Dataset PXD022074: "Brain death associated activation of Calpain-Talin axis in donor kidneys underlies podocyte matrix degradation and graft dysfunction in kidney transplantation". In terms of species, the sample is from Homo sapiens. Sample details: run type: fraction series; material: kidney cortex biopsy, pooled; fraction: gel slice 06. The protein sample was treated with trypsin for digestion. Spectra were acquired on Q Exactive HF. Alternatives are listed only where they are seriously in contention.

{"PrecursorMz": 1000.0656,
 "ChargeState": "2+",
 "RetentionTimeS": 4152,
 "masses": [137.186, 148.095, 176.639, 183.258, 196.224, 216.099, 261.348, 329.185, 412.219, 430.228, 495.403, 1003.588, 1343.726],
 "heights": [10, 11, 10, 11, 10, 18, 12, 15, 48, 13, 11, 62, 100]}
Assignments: 1343.726 is y12, 1003.588 is y9, 412.219 is b4-H2O, 216.099 is b2, 329.185 is b3, 430.228 is b4
Call: SQLTIIPQDPILFSGTLR (90%)
Chemical formula: C91H151N23O27
Calculated monoisotopic mass: 1998.1150 Da
Share of listed intensity explained: 78%
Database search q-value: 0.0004
Source protein: ATP-binding cassette sub-family C member 3 (ABCC3, O15438)
Species: Homo sapiens
Neutral mass: 1998.117 Da